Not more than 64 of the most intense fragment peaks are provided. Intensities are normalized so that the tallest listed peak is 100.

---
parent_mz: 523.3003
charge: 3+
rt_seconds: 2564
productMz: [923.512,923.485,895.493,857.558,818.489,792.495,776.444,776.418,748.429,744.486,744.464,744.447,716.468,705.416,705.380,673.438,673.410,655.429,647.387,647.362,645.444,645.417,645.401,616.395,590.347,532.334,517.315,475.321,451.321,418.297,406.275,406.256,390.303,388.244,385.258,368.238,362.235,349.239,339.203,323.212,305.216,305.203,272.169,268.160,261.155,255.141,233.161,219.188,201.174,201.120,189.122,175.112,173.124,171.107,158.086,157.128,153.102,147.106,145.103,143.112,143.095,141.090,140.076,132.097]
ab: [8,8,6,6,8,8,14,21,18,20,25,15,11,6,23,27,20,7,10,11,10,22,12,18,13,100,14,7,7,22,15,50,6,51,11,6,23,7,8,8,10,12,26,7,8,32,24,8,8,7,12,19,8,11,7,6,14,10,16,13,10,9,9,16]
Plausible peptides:
1. [iTRAQ8plex]-IDGGEFLFLPR 0.98
Mods: an iTRAQ 8-plex tag on the N-terminus; Elemental formula: C67[13C]7H114N17[15N]O19; Mass error: +5.0 ppm; Matched intensity: 29%; Bonds covered: 8 of 10; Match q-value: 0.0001; Observed mass: 1566.879 Da; Stretches of unproven order: D2-G3, P10-R11
Peak assignments:
255.141	y2-17
272.169	y2
305.216	tag ion
323.212	y5(2+)
385.258	y3
390.303	a1
418.297	b1
532.334	y4
590.347	b3
645.401	y5
647.362	b4
776.418	b5
923.485	b6

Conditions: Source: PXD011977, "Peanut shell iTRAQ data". The sample was sourced from Arachis hypogaea. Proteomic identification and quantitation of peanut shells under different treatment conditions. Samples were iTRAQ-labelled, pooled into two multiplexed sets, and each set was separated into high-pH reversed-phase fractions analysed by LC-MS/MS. Sample details: run type: fraction series; material: shell; extract: high-pH reversed-phase peptide fraction; itraq channels: mixed treatment conditions. The enzyme used for digestion was trypsin. Acquisition was done on TripleTOF 5600.